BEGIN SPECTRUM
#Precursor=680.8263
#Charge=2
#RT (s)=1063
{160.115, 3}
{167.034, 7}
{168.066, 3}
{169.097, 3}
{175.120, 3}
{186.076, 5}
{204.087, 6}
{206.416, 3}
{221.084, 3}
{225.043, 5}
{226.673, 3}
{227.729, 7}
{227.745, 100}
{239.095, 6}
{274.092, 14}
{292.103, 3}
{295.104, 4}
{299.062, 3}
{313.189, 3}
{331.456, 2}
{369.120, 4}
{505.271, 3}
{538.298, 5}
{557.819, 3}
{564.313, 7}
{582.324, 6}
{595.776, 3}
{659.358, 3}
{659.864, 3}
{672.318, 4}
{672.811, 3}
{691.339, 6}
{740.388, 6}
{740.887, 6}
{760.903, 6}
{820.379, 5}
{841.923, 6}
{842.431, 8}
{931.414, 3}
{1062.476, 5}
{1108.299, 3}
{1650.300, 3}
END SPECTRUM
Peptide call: GIQNQEGETTGAR (probable)
Molecular formula: C53H89N19O23; Calculated monoisotopic mass: 1359.6379 Da; Bond coverage: 6 of 12; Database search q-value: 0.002
Explained peaks:
175.120 → y1
505.271 → y5
595.776 → y11++
672.318 → precursor-NH3++
691.339 → y7
820.379 → y8
931.414 → y9-NH3
1062.476 → y10

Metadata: Digestion: trypsin. For these spectra the fragmentation method was HCD.